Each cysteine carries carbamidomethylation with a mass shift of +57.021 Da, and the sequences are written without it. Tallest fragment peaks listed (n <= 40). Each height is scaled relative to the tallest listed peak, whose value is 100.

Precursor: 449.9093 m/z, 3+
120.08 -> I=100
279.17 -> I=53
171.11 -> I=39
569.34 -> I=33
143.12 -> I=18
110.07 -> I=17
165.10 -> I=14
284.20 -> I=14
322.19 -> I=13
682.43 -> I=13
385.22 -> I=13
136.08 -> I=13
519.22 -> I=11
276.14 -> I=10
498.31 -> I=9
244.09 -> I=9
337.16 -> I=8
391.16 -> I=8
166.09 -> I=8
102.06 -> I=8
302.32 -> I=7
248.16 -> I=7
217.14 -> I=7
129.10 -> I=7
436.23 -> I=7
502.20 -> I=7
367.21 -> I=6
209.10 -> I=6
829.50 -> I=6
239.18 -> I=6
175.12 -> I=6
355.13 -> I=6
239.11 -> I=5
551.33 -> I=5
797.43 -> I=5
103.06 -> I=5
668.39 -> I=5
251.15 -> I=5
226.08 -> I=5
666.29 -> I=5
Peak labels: 248.16 -> y2 +TK, 385.22 -> y3 +H, 498.31 -> y4 +L, 569.34 -> y5 +A, 682.43 -> y6 +L, 829.50 -> y7 +F, 276.14 -> b2 +FQ, 519.22 -> b4 +NE, 666.29 -> b5 +F, 129.10 -> y1-H2O, 367.21 -> y3-H2O, 551.33 -> y5-H2O, 502.20 -> b4-NH3, 226.08 -> int(NE-H2O), 239.11 -> int(HT), 244.09 -> int(NE), 251.15 -> int(LH), 322.19 -> int(ALH), 391.16 -> int(NEF), 102.06 -> E immonium, 110.07 -> H immonium, 120.08 -> F immonium
Best hit: FQNEFLALHTK (secure, 99%)
Modifications: none | Precursor error: +5.8 ppm | Intensity explained: 57% | Bond coverage: 7 of 10 | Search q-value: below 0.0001 | Precursor neutral mass: 1346.706 Da

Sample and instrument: Biological source: Bos taurus. Experimental condition: material: in vitro matured oocytes (pool of 200). Digestion enzyme: trypsin. MS instrument: Q Exactive.